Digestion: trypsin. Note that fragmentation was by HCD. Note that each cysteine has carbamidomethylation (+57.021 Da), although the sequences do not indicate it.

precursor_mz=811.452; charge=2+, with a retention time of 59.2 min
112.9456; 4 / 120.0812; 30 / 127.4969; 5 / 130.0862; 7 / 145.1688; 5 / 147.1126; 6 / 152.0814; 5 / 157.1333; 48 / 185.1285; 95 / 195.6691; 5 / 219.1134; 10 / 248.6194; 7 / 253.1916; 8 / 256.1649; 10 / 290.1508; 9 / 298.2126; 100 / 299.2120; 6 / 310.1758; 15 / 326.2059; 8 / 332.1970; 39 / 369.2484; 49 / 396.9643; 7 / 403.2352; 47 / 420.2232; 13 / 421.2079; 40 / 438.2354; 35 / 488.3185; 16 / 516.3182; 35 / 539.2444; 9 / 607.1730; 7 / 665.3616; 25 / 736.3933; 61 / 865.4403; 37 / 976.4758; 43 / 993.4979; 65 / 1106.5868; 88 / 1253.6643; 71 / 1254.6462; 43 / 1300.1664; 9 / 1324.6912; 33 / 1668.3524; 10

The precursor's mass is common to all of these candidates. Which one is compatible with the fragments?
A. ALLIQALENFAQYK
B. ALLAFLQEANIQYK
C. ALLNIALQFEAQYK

Candidate B: ALLAFLQEANIQYK.

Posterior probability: 99%
Fragment annotation: 120.0812 is Imm-F | 130.0862 is y1-NH3 | 147.1126 is y1 | 157.1333 is a2 | 185.1285 is b2 | 219.1134 is internal-AF | 298.2126 is b3 | 310.1758 is y2 | 332.1970 is internal-LAF | 369.2484 is b4 | 420.2232 is y3-H2O | 421.2079 is y3-NH3 | 438.2354 is y3 | 516.3182 is b5 | 665.3616 is y5 | 736.3933 is y6 | 865.4403 is y7 | 976.4758 is y8-NH3 | 993.4979 is y8 | 1106.5868 is y9 | 1324.6912 is y11